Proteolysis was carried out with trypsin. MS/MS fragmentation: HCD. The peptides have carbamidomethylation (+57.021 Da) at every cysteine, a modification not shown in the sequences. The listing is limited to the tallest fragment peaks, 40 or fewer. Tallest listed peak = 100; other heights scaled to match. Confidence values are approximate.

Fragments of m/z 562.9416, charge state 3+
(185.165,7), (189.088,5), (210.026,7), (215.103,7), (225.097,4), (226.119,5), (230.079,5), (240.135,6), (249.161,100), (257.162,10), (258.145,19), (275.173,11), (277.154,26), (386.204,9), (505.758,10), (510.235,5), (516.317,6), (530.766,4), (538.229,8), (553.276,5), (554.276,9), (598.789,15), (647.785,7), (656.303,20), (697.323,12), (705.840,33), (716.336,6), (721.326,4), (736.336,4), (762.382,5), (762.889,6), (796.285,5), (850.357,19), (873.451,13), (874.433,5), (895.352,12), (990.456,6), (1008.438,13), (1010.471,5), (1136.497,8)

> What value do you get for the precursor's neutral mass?
The expression (m/z − 1.00728) × 3 evaluates to 1685.803 Da.

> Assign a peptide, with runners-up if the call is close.
1. YLVDADHNNELQQK (99%)

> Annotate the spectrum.
mz,ion
215.103,int VD
249.161,a2
257.162,y2-H2O
258.145,y2-NH3
275.173,y2
277.154,b2
386.204,y3-NH3
505.758,y8++
516.317,y4
598.789,y10++
647.785,y11-NH3++
656.303,y11++
697.323,y12-NH3++
705.840,y12++
762.382,y13++
762.889,y13++ 13C
873.451,y7

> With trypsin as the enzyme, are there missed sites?
None present.